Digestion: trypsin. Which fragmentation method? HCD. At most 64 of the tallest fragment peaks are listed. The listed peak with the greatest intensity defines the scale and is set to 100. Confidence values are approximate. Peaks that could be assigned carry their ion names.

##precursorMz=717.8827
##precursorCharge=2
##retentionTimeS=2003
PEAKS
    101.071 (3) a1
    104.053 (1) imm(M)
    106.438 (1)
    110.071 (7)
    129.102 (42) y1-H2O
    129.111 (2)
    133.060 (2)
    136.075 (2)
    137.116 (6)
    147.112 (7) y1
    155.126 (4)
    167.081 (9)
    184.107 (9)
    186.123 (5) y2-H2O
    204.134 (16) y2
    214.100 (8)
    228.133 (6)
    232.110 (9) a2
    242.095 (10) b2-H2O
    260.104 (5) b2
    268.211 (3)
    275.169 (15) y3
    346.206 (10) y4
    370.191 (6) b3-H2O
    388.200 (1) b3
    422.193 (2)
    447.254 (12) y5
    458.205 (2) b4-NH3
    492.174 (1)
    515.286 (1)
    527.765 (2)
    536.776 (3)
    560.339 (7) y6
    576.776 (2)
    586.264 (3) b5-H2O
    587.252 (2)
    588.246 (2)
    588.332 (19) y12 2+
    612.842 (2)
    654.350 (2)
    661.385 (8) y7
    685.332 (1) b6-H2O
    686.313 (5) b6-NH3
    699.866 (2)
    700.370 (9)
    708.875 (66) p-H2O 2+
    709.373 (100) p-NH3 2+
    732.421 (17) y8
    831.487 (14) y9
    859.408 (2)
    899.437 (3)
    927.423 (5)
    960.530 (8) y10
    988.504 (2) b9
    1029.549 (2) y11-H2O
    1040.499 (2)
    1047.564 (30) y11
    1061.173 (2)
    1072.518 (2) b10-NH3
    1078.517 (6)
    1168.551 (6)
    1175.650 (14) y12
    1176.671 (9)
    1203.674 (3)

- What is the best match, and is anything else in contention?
  QMKSEVATLTAAGK (confident)

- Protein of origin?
  ATP synthase F(1) complex subunit gamma, mitochondrial (ATP5F1C, P36542), residues 113 to 126.

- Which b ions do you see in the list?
  b2, b3 and b9.

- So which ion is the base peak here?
  m/z 709.373, ion p-NH3 2+, the whole peptide after loss of ammonia.